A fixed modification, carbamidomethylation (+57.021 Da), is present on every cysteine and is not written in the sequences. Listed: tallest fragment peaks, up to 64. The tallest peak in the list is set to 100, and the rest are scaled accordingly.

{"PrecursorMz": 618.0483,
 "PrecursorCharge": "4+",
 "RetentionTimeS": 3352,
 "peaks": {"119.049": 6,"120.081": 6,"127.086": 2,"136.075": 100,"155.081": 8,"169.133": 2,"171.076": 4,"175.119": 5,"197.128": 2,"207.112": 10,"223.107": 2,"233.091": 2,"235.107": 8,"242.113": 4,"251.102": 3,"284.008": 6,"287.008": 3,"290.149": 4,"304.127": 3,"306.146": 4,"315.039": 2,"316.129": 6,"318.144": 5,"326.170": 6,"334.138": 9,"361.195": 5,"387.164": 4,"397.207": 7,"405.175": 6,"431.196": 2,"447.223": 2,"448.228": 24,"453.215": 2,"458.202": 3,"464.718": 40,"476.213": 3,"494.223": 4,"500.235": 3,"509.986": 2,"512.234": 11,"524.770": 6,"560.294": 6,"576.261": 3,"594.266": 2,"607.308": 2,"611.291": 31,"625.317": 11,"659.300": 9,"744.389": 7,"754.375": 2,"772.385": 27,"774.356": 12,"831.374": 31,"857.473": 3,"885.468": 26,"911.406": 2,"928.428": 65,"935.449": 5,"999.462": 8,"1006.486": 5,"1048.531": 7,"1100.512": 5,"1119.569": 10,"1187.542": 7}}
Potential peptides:
#1 IPVEADFLYAYSTAPGYYSWR: 0.99
Modified residues: none
Elemental formula: C119H161N25O33
Monoisotopic mass: 2468.1689 Da
Explained intensity: 86%
Cleavages seen: 15 of 20
From protein: Caspase-3 (CASP3, P42574)
Location: 187-207
Taxon: Homo sapiens
Ions assigned: 120.081 (imm(F)); 127.086 (PG-CO internal); 136.075 (imm(Y)); 155.081 (PG internal); 169.133 (PV-CO internal); 175.119 (y(1)+); 197.128 (PV internal); 207.112 (YA-CO internal); 223.107 (YS-CO internal); 233.091 (YS-H2O internal); 235.107 (YA internal); 251.102 (YS internal); 306.146 (y(4)++); 318.144 (PGY internal); 326.170 (PVE internal); 334.138 (ADF internal); 361.195 (y(2)+); 397.207 (PVEA internal); 447.223 (ADFL internal); 448.228 (y(3)+); 464.718 (y(7)++); 500.235 (y(8)++); 512.234 (PVEAD internal); 607.308 (b(6)-H2O+); 611.291 (y(4)+); 625.317 (b(6)+); 659.300 (PVEADF internal); 744.389 (a(7)+); 754.375 (b(7)-H2O+); 772.385 (b(7)+); 774.356 (y(5)+); 831.374 (y(6)+); 857.473 (a(8)+); 885.468 (b(8)+); 911.406 (y(7)-NH3+); 928.428 (y(7)+); 999.462 (y(8)+); 1048.531 (b(9)+); 1100.512 (y(9)+); 1119.569 (b(10)+); 1187.542 (y(10)+)

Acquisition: Species sampled: Homo sapiens. Proteolysis: trypsin. Spectra were acquired by HCD fragmentation.